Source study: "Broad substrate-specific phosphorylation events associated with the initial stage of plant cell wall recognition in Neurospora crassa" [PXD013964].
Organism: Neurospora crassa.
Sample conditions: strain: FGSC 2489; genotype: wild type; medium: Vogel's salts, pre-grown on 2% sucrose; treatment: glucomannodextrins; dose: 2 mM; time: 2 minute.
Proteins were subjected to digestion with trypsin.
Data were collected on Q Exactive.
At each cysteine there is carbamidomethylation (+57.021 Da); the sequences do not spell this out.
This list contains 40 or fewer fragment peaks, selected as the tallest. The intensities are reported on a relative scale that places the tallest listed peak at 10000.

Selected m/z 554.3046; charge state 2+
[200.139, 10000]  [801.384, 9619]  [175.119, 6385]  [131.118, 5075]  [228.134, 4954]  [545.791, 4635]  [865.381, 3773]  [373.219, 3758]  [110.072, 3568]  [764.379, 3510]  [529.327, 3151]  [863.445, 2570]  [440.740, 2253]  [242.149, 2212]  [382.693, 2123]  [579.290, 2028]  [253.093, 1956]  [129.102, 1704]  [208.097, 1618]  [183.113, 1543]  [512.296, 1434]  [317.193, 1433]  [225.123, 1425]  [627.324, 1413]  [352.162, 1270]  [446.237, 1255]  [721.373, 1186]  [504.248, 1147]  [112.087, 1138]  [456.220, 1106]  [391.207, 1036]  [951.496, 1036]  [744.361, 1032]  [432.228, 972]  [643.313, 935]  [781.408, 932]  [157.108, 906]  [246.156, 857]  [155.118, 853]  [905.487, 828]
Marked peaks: 175.119 (y1), 373.219 (y3), 529.327 (y4), 781.408 (y6), 391.207 (y6^2), 440.740 (y7^2), 228.134 (b2), 579.290 (b5), 157.108 (y1-H2O), 512.296 (y4-NH3), 627.324 (y5-NH3), 764.379 (y6-NH3), 382.693 (y6-NH3^2), 863.445 (y7-NH3), 432.228 (y7-NH3^2), 200.139 (a2), 545.791 (precursor-NH3^2), 253.093 (internal HD), 352.162 (internal VHD), 110.072 (immonium H), 112.087 (immonium R-NH3)
Proposed peptide: NIVHDRPTR
How sure: 0.99
PTMs: none | Mass error: +0.1 ppm | Share of listed intensity explained: 61% | Backbone bonds with an ion: 5 of 8 | From protein: Large ribosomal subunit protein uL24m (mrpl40, Q7RXU7) | Location: 209-217 | Species: Neurospora crassa | Observed mass: 1106.595 Da | Order not shown by the fragments: N1-I2, H4-D5, P7-T8